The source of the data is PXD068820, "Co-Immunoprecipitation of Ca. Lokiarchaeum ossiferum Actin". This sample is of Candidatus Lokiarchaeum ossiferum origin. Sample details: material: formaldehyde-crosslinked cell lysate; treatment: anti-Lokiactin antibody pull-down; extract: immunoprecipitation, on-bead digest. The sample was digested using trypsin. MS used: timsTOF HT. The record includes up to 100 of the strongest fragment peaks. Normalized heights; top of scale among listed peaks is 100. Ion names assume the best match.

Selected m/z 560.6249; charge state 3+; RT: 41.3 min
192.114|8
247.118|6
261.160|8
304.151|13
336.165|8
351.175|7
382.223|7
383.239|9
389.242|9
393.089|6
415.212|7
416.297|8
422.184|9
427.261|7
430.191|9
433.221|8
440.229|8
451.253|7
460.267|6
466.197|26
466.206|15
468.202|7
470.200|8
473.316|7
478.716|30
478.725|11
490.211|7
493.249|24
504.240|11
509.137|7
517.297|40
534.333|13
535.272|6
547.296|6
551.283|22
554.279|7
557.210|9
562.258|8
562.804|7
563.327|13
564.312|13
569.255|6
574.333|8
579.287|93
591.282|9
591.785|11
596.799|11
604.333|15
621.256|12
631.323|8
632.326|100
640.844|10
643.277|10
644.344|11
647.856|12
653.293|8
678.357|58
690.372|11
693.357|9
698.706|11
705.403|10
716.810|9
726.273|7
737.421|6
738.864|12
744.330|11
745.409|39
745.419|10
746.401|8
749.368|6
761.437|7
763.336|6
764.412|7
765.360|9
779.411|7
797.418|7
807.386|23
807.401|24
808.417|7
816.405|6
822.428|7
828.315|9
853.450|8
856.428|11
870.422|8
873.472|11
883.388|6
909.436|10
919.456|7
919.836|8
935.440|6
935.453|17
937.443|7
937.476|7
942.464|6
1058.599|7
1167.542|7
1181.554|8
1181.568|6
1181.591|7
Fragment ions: {"b_3": 351.175, "y_3": 389.242, "b_4": 466.206, "y_9-NH3^2+": 493.249, "y_5": 517.297, "y_10^2+": 551.283, "b_5-NH3": 562.258, "b_5": 579.287, "y_6": 632.326, "b_6": 678.357, "y_7": 745.409, "b_7": 807.401, "y_8-NH3": 856.428, "y_8": 873.472, "b_8": 935.453}
Peptide: NHVDLVEQIDGAEIK - 0.99
Theoretical neutral mass: 1678.8526 Da; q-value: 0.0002; Source protein: Serine--tRNA ligase (NEF87_002830, A0ABY6HSQ2); Residues: 140-154; Taxon: Candidatus Lokiarchaeum; Precursor neutral mass: 1678.853 Da